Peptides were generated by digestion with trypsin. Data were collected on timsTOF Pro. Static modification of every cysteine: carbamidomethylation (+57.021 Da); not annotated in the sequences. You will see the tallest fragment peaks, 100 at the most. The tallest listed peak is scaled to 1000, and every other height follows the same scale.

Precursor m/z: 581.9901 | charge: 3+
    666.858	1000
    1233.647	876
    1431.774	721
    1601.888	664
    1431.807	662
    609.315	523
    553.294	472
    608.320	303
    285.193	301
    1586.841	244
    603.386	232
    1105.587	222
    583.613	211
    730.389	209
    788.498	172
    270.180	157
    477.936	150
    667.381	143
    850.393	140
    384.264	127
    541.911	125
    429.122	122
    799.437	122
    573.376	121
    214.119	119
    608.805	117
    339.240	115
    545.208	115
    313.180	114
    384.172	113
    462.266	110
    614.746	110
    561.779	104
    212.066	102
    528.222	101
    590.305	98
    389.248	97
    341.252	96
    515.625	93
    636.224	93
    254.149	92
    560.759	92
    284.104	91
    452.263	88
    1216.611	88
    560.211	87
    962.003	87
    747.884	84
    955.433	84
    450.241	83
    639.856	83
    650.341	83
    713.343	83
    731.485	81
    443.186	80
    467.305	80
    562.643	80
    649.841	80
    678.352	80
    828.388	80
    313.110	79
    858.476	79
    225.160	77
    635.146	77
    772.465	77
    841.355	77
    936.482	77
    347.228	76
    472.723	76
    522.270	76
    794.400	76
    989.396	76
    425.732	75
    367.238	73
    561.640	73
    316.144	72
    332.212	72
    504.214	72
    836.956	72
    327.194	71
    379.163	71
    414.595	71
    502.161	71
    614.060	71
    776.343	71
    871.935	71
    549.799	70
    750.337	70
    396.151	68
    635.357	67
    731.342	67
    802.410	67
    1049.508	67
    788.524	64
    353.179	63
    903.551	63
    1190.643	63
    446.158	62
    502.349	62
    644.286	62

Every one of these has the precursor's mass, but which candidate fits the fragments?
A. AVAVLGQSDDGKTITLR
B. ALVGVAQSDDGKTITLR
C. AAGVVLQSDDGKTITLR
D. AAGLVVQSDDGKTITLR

Answer: D, AAGLVVQSDDGKTITLR.

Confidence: 0.99
Matched peaks:
ion	m/z
y3	389.248
y5	603.386
y6	731.485
y7	788.498
y8²⁺	452.263
y10	1105.587
y10²⁺	553.294
y11	1233.647
y12²⁺	666.858
y13	1431.774
y14³⁺	515.625
y15	1601.888
y16²⁺	836.956
b14²⁺	678.352
y11-NH3	1216.611
y11-H2O²⁺	608.320
y11-NH3²⁺	608.805
GLV internal	270.180